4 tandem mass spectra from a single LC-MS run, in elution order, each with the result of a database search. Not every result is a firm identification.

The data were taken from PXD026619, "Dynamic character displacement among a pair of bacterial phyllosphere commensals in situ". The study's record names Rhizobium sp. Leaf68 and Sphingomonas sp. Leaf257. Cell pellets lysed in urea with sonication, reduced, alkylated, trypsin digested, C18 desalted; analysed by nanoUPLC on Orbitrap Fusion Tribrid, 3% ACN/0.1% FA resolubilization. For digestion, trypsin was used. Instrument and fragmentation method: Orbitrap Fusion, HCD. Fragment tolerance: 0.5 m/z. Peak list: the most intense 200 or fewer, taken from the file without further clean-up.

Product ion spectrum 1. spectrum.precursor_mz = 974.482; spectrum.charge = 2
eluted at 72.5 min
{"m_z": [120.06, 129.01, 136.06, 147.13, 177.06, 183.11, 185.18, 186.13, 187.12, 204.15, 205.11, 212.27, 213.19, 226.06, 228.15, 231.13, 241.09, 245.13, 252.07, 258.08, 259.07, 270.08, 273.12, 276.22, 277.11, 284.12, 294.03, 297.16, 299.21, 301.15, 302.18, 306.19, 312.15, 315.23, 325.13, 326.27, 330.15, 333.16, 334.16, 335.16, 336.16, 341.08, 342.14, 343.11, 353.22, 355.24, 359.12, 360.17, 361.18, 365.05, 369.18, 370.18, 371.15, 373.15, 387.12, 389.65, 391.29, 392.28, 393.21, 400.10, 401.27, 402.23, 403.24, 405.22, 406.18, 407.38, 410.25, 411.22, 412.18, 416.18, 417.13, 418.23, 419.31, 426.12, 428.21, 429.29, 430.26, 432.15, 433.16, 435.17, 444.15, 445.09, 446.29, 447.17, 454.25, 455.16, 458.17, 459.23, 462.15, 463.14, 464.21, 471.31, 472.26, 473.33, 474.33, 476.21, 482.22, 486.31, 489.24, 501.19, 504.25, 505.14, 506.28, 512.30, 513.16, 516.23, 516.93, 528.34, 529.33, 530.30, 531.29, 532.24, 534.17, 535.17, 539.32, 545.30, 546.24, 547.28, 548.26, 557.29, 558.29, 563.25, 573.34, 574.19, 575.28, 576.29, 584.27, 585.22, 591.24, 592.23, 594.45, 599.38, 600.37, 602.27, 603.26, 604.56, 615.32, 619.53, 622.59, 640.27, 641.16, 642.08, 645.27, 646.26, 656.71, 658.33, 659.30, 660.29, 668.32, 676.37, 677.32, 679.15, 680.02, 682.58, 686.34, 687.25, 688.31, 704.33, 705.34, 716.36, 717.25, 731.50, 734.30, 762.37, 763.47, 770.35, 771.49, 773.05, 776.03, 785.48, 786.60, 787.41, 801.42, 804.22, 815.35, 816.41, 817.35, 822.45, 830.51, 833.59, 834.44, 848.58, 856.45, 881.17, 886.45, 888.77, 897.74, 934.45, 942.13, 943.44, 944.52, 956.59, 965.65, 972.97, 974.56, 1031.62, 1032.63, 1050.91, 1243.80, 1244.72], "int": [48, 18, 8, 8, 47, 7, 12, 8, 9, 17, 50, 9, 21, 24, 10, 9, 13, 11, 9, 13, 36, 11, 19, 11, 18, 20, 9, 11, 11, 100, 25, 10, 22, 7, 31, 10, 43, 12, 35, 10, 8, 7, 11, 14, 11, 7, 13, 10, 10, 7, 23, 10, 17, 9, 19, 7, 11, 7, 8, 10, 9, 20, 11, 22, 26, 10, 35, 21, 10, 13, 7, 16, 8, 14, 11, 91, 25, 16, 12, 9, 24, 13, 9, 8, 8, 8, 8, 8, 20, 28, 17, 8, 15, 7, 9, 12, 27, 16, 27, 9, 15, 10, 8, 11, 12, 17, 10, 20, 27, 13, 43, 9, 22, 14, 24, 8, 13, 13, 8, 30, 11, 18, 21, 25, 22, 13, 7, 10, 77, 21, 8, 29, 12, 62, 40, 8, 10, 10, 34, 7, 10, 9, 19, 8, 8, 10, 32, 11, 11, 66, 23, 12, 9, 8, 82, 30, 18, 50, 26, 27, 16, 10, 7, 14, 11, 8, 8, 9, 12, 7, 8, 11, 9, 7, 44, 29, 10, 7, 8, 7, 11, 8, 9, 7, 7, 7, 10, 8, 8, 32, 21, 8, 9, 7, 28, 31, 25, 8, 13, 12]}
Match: GFEEAGIPDPTAYAVKPQG as its M+1 isotope [secure, 99%]
Molecular formula: C88H131N21O29 | Neutral mass: 1946.949 Da (M+1 peak)
Fragment annotation: 204.15 = y2, 301.15 = y3, 429.29 = y4, 528.34 = y5, 599.38 = y6, 762.37 = y7, 833.59 = y8, 934.45 = y9, 1031.62 = y10, 622.59 = y12^2, 205.11 = b2, 334.16 = b3, 463.14 = b4, 534.17 = b5, 591.24 = b6, 704.33 = b7, 801.42 = b8, 284.12 = y3-NH3, 516.23 = b5-H2O, 686.34 = b7-H2O, 177.06 = a2, 306.19 = a3, 435.17 = a4, 563.25 = a6, 676.37 = a7, 187.12 = b2-H2O or y2-NH3, 120.06 = imm(F), 136.06 = imm(Y), 430.26 = y4 13C, 592.23 = b6 13C, 600.37 = y6 13C, 687.25 = b7-H2O 13C, 705.34 = b7 13C, 1032.63 = y10 13C

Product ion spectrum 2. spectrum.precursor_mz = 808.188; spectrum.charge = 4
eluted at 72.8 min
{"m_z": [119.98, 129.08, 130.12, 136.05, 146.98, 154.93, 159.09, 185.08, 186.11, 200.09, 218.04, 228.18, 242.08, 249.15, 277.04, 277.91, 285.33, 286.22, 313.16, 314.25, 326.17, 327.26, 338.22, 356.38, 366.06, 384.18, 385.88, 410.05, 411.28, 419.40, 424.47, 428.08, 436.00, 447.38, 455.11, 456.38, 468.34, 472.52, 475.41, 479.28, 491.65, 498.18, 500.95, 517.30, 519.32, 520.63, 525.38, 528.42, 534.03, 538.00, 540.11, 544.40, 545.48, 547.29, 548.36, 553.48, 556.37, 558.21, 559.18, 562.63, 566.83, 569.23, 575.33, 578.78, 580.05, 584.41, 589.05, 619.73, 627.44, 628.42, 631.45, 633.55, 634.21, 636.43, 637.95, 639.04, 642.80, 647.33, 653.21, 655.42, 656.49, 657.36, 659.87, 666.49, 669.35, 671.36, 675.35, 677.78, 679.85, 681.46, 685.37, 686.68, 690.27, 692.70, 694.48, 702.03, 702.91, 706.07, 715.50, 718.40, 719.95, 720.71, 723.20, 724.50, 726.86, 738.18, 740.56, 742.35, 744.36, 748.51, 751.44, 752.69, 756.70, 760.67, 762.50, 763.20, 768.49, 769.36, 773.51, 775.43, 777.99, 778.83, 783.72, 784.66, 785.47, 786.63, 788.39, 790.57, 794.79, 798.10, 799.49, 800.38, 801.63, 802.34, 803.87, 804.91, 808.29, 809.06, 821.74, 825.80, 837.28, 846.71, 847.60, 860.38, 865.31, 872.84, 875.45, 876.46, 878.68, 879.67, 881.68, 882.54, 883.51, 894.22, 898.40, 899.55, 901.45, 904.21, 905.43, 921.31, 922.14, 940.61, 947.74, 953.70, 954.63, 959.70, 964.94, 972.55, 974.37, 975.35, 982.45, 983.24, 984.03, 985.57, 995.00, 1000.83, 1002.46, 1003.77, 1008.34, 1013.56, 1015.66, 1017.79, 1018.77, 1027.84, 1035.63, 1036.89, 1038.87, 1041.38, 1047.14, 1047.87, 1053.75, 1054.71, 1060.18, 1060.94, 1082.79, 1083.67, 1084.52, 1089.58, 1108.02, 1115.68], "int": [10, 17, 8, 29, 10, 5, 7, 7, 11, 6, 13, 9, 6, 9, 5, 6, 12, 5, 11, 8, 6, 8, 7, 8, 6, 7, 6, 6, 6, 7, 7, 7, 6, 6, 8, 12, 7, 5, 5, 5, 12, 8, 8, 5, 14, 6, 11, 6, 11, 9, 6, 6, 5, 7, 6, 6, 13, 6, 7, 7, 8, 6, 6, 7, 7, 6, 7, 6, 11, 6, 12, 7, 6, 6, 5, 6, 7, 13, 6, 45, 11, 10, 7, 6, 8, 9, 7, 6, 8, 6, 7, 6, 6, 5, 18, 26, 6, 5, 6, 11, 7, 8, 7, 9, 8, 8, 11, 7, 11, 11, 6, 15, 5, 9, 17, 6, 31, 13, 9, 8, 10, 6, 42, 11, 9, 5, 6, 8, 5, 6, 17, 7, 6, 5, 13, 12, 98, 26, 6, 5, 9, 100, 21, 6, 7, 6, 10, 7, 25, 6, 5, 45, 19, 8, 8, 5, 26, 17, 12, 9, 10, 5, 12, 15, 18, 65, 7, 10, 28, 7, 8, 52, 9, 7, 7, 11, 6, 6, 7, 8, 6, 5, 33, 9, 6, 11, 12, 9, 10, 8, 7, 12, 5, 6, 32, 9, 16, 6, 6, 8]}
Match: GRGVSVVLNPSGAAGTNPALVREPGAN(deam)GLALDAK [uncertain, 60%]; alternatively GRGVSVVLNPSGAAGTN(deam)PALVREPGANGLALDAK [outside chance, 5%]
The fragments leave the site open.
Neutral mass: 3228.723 Da
Fragment annotation under the best match: 146.98 = y1, 218.04 = y2, 517.30 = y5, 846.71 = y17^2, 904.21 = y18^2, 983.24 = y20^2, 1018.77 = y21^2, 1082.79 = y23^2, 783.72 = y25^3, 136.05 = b3^2, 556.37 = b6, 655.42 = b7, 768.49 = b8, 882.54 = b9, 534.03 = b11^2, 959.70 = b21^2, 129.08 = y1-H2O, 186.11 = a2 or b4^2, 803.87 = precursor-H2O^4, 656.49 = b7 13C, 883.51 = b9 13C

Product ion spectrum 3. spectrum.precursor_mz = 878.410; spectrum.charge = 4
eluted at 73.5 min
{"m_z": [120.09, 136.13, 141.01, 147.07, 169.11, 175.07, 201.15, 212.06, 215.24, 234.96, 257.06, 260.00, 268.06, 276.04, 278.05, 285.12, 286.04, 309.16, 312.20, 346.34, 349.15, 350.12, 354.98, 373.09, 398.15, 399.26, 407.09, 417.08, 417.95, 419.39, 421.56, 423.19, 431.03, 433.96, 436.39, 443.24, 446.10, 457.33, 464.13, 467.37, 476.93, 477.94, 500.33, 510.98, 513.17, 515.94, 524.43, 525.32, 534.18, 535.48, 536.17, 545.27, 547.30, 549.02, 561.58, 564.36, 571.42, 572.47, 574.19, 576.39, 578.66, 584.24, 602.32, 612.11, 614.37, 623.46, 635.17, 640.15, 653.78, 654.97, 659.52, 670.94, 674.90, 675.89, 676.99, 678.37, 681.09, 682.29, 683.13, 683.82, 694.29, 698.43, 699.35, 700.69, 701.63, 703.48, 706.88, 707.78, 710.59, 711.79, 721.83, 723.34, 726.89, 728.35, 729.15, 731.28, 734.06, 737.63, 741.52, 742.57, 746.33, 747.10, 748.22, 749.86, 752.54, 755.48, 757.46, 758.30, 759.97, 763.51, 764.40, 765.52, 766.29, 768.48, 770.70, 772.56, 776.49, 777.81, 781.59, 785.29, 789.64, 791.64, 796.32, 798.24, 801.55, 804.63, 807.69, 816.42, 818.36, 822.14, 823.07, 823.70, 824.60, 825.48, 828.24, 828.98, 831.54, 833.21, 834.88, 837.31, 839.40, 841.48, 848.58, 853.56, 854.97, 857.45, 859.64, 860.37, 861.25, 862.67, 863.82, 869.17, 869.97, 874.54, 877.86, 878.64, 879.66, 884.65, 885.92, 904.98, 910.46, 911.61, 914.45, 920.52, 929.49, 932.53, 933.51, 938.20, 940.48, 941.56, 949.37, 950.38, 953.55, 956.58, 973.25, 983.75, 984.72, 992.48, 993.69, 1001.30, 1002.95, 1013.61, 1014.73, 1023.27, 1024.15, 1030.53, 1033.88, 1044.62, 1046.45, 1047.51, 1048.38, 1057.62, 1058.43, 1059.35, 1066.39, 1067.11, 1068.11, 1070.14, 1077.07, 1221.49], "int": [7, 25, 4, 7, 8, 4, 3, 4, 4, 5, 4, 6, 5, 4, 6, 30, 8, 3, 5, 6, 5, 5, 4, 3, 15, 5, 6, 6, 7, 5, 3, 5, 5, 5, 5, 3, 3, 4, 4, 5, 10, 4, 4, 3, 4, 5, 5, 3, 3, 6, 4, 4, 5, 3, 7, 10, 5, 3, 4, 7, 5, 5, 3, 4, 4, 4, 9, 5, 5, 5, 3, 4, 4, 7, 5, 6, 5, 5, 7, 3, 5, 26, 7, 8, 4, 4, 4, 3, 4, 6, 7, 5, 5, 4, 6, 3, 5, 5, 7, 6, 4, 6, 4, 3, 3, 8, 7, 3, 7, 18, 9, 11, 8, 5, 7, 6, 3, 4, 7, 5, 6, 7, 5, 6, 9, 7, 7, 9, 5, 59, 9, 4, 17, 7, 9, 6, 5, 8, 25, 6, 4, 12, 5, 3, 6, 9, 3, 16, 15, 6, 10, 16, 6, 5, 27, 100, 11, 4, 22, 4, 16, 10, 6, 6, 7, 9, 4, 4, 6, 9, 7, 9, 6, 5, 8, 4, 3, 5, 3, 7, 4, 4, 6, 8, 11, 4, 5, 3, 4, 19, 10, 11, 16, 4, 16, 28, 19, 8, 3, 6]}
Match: FHLDANYADPAYSFQNETTRTDKTFVMNGR as its M+1 isotope [favoured, 75%]; alternatively FHLDANYADPAYSFQNETTRTDKTFVMN(deam)GR [outside chance, 20%]
The extra dalton could be deamidation or an isotope peak.
Neutral mass: 3509.611 Da (M+1 peak)
Fragment annotation under the best match: 175.07 = y1, 346.34 = y3, 576.39 = y5, 723.34 = y6, 824.60 = y7, 885.92 = y15^2, 949.37 = y16^2, 1023.27 = y17^2, 822.14 = y21^3, 285.12 = b2, 398.15 = b3, 513.17 = b4, 584.24 = b5, 698.43 = b6, 1047.51 = b9, 524.43 = b9^2, 914.45 = b8-H2O, 476.93 = y8^2 or y4, 120.09 = imm(F), 136.13 = imm(Y), 399.26 = b3 13C, 699.35 = b6 13C, 825.48 = y7 13C, 1048.38 = b9 13C

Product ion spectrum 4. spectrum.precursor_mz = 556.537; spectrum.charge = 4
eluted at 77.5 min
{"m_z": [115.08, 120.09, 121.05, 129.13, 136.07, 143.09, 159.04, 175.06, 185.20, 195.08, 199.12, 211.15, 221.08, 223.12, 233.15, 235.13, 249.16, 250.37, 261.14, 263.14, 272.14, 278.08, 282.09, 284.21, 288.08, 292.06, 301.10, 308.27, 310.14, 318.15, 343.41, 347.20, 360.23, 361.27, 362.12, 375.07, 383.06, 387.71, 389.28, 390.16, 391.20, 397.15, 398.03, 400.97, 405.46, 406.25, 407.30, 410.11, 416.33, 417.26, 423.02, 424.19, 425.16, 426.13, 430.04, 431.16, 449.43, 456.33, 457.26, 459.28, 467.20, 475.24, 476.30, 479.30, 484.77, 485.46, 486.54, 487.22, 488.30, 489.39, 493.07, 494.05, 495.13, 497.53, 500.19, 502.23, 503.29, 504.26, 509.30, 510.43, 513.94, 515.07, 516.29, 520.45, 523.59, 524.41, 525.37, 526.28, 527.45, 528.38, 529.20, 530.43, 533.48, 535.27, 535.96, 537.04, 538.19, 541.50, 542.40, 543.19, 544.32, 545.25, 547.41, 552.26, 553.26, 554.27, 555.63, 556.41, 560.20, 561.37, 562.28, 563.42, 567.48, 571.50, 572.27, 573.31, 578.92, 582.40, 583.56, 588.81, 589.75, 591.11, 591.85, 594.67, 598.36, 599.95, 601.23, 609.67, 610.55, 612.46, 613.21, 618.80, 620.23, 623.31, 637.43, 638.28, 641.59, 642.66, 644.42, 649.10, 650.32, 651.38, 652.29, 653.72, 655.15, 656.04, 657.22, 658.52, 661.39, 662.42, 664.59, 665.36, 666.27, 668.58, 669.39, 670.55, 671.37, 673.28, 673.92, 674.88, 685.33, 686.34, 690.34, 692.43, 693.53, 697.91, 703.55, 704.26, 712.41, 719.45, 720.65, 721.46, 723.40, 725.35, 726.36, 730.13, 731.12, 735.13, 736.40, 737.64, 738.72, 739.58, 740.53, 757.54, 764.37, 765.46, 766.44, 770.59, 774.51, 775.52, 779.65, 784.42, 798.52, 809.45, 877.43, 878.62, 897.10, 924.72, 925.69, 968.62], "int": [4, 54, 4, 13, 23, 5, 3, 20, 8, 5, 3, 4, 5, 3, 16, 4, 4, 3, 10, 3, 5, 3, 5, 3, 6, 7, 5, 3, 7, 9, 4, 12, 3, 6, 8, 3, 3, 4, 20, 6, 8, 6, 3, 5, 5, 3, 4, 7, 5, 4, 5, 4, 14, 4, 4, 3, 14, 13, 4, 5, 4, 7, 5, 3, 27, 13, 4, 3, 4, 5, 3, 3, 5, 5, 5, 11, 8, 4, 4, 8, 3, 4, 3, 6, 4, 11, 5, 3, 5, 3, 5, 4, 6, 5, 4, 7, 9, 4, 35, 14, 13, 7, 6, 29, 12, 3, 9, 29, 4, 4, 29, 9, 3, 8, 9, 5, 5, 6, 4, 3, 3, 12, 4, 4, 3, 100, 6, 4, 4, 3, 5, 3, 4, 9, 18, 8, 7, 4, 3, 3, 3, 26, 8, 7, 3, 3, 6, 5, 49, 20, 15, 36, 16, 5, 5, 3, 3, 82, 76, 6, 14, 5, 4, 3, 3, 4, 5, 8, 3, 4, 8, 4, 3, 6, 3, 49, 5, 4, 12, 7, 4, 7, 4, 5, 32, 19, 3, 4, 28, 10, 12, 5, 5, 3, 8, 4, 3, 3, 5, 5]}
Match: IPYGAYVLFDDGHIVSKGDR as its M+1 isotope [secure, 99%]
Molecular formula: C102H152N26O30 | Neutral mass: 2222.119 Da (M+1 peak)
Fragment annotation: 175.06 = y1, 347.20 = y3, 475.24 = y4, 562.28 = y5, 661.39 = y6, 774.51 = y7, 456.33 = y8^2, 484.77 = y9^2, 542.40 = y10^2, 362.12 = y10^3, 599.95 = y11^2, 673.28 = y12^2, 730.13 = y13^2, 779.65 = y14^2, 211.15 = b2, 502.23 = b5, 665.36 = b6, 764.37 = b7, 736.40 = a7, 120.09 = imm(F), 136.07 = imm(Y), 563.42 = y5 13C, 662.42 = y6 13C, 666.27 = b6 13C, 765.46 = b7 13C, 775.52 = y7 13C